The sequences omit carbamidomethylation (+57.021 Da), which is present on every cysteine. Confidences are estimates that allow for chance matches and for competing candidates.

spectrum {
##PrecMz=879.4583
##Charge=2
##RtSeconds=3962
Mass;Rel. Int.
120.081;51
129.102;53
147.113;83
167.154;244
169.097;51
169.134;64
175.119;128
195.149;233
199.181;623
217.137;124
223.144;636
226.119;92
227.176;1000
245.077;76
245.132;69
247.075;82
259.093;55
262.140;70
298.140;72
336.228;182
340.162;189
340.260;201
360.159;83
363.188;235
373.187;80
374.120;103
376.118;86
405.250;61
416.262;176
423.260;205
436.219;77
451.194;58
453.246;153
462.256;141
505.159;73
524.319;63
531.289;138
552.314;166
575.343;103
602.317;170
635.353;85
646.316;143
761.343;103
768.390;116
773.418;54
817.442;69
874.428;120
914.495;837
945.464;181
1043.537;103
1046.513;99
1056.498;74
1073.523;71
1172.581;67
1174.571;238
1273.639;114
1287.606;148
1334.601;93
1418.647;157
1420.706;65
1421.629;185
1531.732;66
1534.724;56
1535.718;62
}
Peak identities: 147.113 (y1 +K), 262.140 (y2 +D), 363.188 (y3 +T), 462.256 (y4 +V), 575.343 (y5 +L), 817.442 (y8 +GGQ), 914.495 (y9 +P), 1043.537 (y10 +E), 1172.581 (y11 +E), 1287.606 (y12 +D), 1418.647 (y13 +M), 1531.732 (y14 +I), 227.176 (b2 +LL), 340.260 (b3 +I), 129.102 (y1-H2O), 199.181 (a2), 340.162 (int(PGGQ)), 360.159 (int(IMD)), 374.120 (int(DEE)), 376.118 (int(MDE)), 453.246 (int(PGGQL)), 505.159 (int(MDEE)), 552.314 (int(PGGQLV))
Sequence: LLIMDEEPGGQLVTDK (prob. 99%)
Chemical formula: C76H128N18O27S; Calculated monoisotopic mass: 1756.8917 Da; Cleavages seen: 12 of 15; Protein match: Inactive dipeptidyl peptidase 10 (DPP10, Q8N608); Neutral mass: 1756.902 Da; Order not fixed by the main ion series: G9-Q11

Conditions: The sample comes from Homo sapiens. Experimental condition: clinical group: histologically normal; time: adult; material: frontal cortex; extract: basic reversed-phase peptide fractionation; method: basic reversed-phase fractionation, LTQ Orbitrap Elite; fraction: 09. The peptide ions were fragmented by HCD.